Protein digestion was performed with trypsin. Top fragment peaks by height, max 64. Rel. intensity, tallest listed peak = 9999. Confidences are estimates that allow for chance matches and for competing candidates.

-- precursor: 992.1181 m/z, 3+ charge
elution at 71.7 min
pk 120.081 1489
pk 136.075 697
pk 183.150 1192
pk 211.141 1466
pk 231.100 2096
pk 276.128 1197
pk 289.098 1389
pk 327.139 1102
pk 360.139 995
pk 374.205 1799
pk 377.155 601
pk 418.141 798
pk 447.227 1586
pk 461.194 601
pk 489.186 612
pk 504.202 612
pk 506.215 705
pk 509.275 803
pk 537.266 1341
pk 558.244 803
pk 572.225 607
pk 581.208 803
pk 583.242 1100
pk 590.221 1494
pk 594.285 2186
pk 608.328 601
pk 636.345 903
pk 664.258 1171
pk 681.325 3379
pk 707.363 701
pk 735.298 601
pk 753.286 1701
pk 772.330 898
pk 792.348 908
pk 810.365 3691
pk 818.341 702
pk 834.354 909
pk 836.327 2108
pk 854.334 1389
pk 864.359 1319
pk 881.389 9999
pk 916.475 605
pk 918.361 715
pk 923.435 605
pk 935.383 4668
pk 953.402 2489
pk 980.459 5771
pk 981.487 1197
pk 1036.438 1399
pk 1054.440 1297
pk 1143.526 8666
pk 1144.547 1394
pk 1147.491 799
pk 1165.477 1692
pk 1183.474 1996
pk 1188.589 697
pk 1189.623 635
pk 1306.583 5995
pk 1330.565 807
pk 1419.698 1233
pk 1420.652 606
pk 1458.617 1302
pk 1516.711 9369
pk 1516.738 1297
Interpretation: TAC(+57.02)QEYTVTEFQPLYYVAESFNDAK [0.99]
Calculated monoisotopic mass: 2973.3379 Da; Error: -1.8 ppm; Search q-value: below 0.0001; Neutral mass: 2973.332 Da
Assignments: y(8) = 881.389 | y(10) = 1143.526 | y(11) = 1306.583 | y(9) = 980.459 | b(8)-H2O = 935.383 | y(7) = 810.365 | y(6) = 681.325 | b(8) = 953.402 | y(5) = 594.285 | b(7)-H2O = 836.327 | b(10) = 1183.474 | internal PLY = 374.205 | b(6) = 753.286 | b(10)-H2O = 1165.477 | y(4) = 447.227 | b(5) = 590.221 | Imm-F = 120.081 | b(9)-H2O = 1036.438 | internal C(+57.02)Q = 289.098 | b(7) = 854.334 | internal PLYY = 537.266 | y(8)-NH3 = 864.359 | b(12) = 1458.617 | b(9) = 1054.440 | y(13) = 1516.738 | y(12) = 1419.698 | y(7)-H2O = 792.348 | b(11) = 1330.565 | internal C(+57.02)QE = 418.141 | Imm-Y = 136.075